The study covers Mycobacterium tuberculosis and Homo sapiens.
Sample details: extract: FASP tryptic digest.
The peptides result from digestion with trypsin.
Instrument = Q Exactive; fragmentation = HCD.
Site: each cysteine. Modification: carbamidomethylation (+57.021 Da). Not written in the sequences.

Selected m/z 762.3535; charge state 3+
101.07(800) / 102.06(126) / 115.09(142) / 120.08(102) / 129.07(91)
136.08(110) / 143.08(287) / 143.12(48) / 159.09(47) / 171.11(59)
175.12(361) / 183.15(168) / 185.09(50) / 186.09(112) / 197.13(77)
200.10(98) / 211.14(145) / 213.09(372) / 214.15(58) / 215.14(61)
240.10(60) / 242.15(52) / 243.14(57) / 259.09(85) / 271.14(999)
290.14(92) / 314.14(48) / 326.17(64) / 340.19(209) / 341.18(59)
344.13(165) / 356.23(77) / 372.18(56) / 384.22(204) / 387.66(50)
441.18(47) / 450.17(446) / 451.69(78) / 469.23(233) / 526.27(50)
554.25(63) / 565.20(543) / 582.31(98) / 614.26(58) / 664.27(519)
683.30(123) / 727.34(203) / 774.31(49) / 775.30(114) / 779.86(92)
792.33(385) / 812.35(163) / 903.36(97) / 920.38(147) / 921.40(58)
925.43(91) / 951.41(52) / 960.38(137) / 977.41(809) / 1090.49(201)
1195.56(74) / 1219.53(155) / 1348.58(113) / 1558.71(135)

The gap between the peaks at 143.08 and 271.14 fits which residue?
Delta = 128.06; match: glutamine (Q) (residue mass 128.06).

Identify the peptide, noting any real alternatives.
AAQLPDMPLEELGQQVDCDR, firm, 99%

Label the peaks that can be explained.
101.07  imm. Q
102.06  imm. E
115.09  a(2)
143.08  b(2)
143.12  internal LG-CO
171.11  internal LG
175.12  y(1)
183.15  internal LP-CO
185.09  internal PD-CO
186.09  internal GQ
200.10  internal AQ
211.14  internal LP
213.09  internal PD
214.15  internal QL-CO
242.15  internal QL
243.14  a(3)
259.09  internal EE
271.14  b(3)
290.14  y(2)
314.14  internal GQQ
326.17  internal LPD
340.19  internal PLE
344.13  internal PDM
356.23  a(4)
372.18  internal LEE
384.22  b(4)
387.66  y(6)-H2O^2
441.18  internal PDMP
450.17  y(3)
451.69  y(7)-H2O^2
469.23  internal PLEE
565.20  y(4)
582.31  internal PLEEL
664.27  y(5)
683.30  internal PDMPLE
727.34  b(7)
774.31  y(6)-H2O
775.30  y(6)-NH3
779.86  y(13)^2
792.33  y(6)
903.36  y(7)-NH3
920.38  y(7)
951.41  y(16)^2
960.38  y(8)-NH3
977.41  y(8)
1090.49  y(9)
1195.56  b(11)
1219.53  y(10)
1348.58  y(11)
1558.71  y(13)

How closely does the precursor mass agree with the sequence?
Compared with the calculated m/z (762.3561), the error amounts to -3.4 ppm.